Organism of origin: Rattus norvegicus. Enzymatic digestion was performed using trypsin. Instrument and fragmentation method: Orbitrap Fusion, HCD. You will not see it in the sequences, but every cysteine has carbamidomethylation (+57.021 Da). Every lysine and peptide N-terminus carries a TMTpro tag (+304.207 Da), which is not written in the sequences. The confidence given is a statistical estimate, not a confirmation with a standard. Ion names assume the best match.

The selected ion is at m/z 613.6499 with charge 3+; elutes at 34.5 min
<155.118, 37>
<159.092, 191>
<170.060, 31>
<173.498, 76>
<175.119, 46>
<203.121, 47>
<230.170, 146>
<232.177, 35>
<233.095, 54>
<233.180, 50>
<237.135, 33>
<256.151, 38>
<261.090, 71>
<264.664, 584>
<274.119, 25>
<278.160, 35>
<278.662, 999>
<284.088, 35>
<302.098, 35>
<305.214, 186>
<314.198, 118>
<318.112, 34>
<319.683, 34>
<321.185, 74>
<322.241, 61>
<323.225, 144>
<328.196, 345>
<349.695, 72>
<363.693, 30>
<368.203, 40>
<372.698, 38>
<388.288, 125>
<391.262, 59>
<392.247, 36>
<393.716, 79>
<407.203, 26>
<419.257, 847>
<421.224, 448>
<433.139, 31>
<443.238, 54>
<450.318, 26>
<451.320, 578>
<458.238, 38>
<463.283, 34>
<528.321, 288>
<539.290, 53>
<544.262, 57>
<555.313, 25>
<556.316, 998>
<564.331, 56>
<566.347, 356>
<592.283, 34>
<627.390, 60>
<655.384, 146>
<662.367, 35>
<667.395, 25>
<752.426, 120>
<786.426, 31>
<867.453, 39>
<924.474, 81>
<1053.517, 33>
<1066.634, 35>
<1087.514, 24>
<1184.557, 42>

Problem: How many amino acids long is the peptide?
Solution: 10 residues.

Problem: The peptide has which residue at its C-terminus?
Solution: Lysine (K)

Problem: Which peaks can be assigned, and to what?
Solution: [(451.320, "y1 +K"), (566.347, "y2 +D"), (752.426, "y3 +W"), (867.453, "y4 +D"), (924.474, "y5 +G"), (1053.517, "y6 +E"), (1184.557, "y7 +M"), (419.257, "b1 +N"), (556.316, "b2 +H"), (278.662, "b2++"), (655.384, "b3 +V"), (328.196, "b3++"), (786.426, "b4 +M"), (393.716, "b4++"), (458.238, "b5++ +E"), (1087.514, "b7 +GD"), (544.262, "b7++"), (368.203, "y3-NH3++"), (539.290, "b2-NH3"), (319.683, "b3-NH3++"), (391.262, "a1"), (528.321, "a2"), (627.390, "a3"), (233.095, "int(ME-CO)"), (237.135, "int(HV)"), (261.090, "int(ME)"), (284.088, "int(EGD-H2O)"), (302.098, "int(EGD)"), (318.112, "int(MEG)"), (433.139, "int(MEGD)"), (159.092, "imm. W"), (305.214, "whole tag")]

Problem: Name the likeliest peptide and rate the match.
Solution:
  NHVMEGDWDK | 0.99

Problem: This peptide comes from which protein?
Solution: WD repeat-containing protein 26 (Wdr26, F1LTR1), residues 18 to 27.

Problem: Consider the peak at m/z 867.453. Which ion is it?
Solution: Peak at m/z 867.453, assigned y4: the last 4 residues (DWDK), charge 1+.

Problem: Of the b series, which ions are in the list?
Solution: b1, b2, b3, b4, b5 and b7.